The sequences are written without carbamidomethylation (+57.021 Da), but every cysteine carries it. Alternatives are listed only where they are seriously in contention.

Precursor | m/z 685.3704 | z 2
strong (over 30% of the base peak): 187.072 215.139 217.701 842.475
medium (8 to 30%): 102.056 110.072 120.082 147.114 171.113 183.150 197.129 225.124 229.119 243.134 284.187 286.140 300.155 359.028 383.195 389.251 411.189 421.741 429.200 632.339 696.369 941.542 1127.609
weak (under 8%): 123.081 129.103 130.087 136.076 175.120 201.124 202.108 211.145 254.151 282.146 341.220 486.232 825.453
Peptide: ELGEVPINEK(gg)K - very strong, 99%
Chemical formula: C59H100N16O21
Mass error: +1.0 ppm
Share of listed intensity explained: 84%
Precursor neutral mass: 1368.726 Da
Marked peaks: 102.056 a1, 129.103 y1-H2O, 130.087 y1-NH3, 147.114 y1, 171.113 LG internal, 183.150 PI-CO internal, 187.072 GE internal, 197.129 VP internal, 201.124 EV-CO internal, 211.145 PI internal, 215.139 a2, 225.124 b2-H2O, 229.119 EV internal, 243.134 b2, 282.146 b3-H2O, 286.140 GEV internal, 300.155 b3, 383.195 GEVP internal, 389.251 y2, 411.189 b4-H2O, 421.741 y6^2, 429.200 b4, 486.232 NEK(gg) internal, 632.339 y4, 696.369 PINEK(gg) internal, 825.453 y6-NH3, 842.475 y6, 941.542 y7, 1127.609 y9

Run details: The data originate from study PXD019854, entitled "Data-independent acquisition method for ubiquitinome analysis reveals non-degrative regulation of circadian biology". Species sampled: Homo sapiens. Recorded for this sample: strain: U2OS; material: cells; treatment: MG132 (proteasome inhibitor); dose: 10 µM; time: 4 h; medium: DMEM with 10% fetal bovine serum; extract: diGly (K-ε-GG) antibody enrichment; fraction: pool P1. The protein sample was treated with trypsin for digestion. The spectra come from Q Exactive, and fragmentation was by HCD.